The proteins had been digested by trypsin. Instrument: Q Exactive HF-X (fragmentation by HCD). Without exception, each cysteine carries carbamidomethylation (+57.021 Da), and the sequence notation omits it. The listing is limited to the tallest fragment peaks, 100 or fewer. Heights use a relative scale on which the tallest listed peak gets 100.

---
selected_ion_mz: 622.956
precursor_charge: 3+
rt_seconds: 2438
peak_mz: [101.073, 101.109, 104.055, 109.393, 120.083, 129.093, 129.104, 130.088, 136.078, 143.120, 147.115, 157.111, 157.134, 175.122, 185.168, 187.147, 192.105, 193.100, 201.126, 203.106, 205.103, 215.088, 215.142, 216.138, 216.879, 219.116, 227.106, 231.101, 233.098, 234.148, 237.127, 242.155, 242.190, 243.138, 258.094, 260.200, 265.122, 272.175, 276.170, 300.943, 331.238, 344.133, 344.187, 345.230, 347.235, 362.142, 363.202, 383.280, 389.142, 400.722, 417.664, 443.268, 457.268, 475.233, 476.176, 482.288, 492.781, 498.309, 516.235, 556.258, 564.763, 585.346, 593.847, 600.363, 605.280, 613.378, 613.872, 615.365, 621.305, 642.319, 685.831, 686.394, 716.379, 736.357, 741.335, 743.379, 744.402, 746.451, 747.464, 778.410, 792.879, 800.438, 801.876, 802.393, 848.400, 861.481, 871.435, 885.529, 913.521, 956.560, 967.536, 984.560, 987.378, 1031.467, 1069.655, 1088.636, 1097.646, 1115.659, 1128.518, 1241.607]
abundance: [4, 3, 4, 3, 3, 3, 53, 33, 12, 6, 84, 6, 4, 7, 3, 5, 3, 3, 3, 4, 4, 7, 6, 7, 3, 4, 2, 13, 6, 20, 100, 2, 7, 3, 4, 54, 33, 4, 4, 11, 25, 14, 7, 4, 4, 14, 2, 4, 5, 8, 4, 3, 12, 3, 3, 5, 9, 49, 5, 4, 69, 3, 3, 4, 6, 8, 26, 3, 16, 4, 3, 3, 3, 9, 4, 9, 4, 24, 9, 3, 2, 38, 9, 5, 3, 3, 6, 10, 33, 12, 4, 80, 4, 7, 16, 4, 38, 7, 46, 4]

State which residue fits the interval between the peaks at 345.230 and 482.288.
The peaks are 137.058 apart, matching histidine (H) with residue mass 137.059.

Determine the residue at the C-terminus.
Arginine (R)

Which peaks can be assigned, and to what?
  101.073 imm. Q
  104.055 imm. M
  136.078 imm. Y
  157.111 y1-18
  175.122 y1
  237.127 a2
  265.122 b2
  344.133 internal MTE-18
  344.187 internal TEL
  345.230 y3
  362.142 internal MTE
  482.288 y4
  516.235 y8^2
  556.258 y9-17^2
  564.763 y9^2
  621.305 y10^2
  642.319 y5
  685.831 y11^2
  736.357 y12^2
  743.379 y6
  792.879 y13-18^2
  801.876 y13^2
  871.435 y7
  1031.467 y8
  1128.518 y9
  1241.607 y10

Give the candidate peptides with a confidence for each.
1) TYMTELPCQTCHGLR, 99%

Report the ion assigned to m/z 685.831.
Ion: y11^2. m/z: 685.831. Corresponds to the last 11 residues (ELPCQTCHGLR), charge 2+.

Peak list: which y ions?
y1, y3, y4, y5, y6, y7, y8, y9, y10, y11, y12 and y13.

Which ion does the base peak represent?
m/z 237.127, ion a2, the first 2 residues (TY), charge 1+, minus CO.